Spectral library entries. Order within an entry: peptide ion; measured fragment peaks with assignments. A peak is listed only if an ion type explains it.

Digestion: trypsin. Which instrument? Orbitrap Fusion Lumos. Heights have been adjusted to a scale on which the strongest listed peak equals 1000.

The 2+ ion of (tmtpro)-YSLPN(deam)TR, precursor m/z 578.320
136.0754|110 = imm(Y) / 259.1398|41 = y2-NH3 / 276.1660|1000 = y2 / 305.2140|56 = whole tag / 373.1818|28 = y3-H2O / 391.1907|15 = y3
440.2808|21 = a1 / 468.2776|77 = b1 / 471.2174|56 = y4-NH3 / 488.2474|38 = y4 / 537.2957|26 = b2-H2O / 555.3088|118 = b2
640.4000|46 = a3 / 650.3806|30 = b3-H2O / 668.3922|118 = b3 / 688.3580|17 = y6 / 880.4714|217 = b5
Estimated confidence: secure, 98%

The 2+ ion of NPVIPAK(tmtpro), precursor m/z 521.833
212.1024|229 = b2 / 283.1758|31 = a3 / 293.1606|120 = b3-H2O / 294.1440|302 = b3-NH3 / 305.2146|64 = whole tag / 311.1705|609 = b3
407.2268|28 = b4-NH3 / 424.2542|50 = b4 / 451.3189|346 = y1 / 619.4084|1000 = y3 / 732.4924|131 = y4
Estimated confidence: probable, 90%

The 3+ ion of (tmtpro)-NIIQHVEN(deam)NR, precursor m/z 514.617
110.0711|348 = imm(H) / 175.1186|222 = y1 / 209.1394|58 = HV-CO internal / 237.1345|50 = HV internal / 272.1347|141 = y2-NH3 / 289.1613|1000 = y2
305.2140|37 = whole tag / 385.1820|81 = y6^2+ / 386.1765|39 = y3-H2O / 387.1615|23 = y3-NH3 / 404.1880|175 = y3 / 419.2574|550 = b1
440.6978|35 = y7-NH3^2+ / 455.7737|127 = b5^2+ / 481.2041|35 = HVEN(deam) internal / 504.3461|205 = a2 / 532.3412|812 = b2 / 533.2310|203 = y4
617.4297|36 = a3 / 627.3425|37 = b8^2+ / 632.2988|229 = y5 / 645.4248|334 = b3 / 745.4846|28 = a4 / 752.3306|17 = y6-NH3
769.3583|215 = y6 / 773.4832|302 = b4 / 880.3879|86 = y7-NH3 / 897.4149|101 = y7 / 1010.5017|41 = y8
Estimated confidence: secure, 99%

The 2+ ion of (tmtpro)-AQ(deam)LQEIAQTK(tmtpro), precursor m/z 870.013
305.2136|320 = whole tag / 348.2561|181 = a1 / 376.2512|825 = b1 / 451.3202|583 = y1 / 505.2924|440 = b2 / 552.3672|566 = y2
618.3784|386 = b3 / 680.4224|340 = y3 / 746.4379|398 = b4 / 751.4623|642 = y4 / 864.5508|340 = y5 / 875.4774|1000 = b5
988.5624|631 = b6 / 993.5919|229 = y6 / 1059.6001|334 = b7 / 1121.6534|248 = y7 / 1187.6650|238 = b8 / 1363.7836|178 = y9
Estimated confidence: secure, 99%

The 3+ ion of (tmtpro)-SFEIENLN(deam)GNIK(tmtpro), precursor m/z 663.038
200.1388|69 = NL-CO internal / 226.0815|64 = EN-H2O internal / 228.1336|21 = NL internal / 243.1332|39 = EI internal / 244.0920|53 = EN internal / 287.0977|81 = N(deam)GN internal
305.2133|71 = whole tag / 357.1762|31 = IEN internal / 392.2450|89 = b1 / 400.1813|44 = NLN(deam)G internal / 417.2371|14 = y5-NH3^2+ / 451.3187|797 = y1
482.2924|37 = y6^2+ / 511.3163|27 = a2 / 521.3030|23 = b2-H2O / 539.3134|139 = b2 / 564.4022|224 = y2 / 640.3610|86 = a3
661.4182|27 = y3-NH3 / 668.3555|1000 = b3 / 678.4453|120 = y3 / 718.4397|35 = y4-NH3 / 735.4675|133 = y4 / 753.4451|63 = a4
763.4287|40 = b4-H2O / 781.4387|469 = b4 / 833.4667|66 = y5-NH3 / 850.4923|356 = y5 / 882.4888|37 = a5 / 892.4681|14 = b5-H2O
910.4808|391 = b5 / 963.5744|39 = y6 / 996.5272|45 = a6 / 1006.5104|15 = b6-H2O / 1007.4999|29 = b6-NH3 / 1024.5237|304 = b6
1077.6205|11 = y7 / 1109.6112|11 = a7 / 1137.6118|39 = b7
Estimated confidence: secure, 99%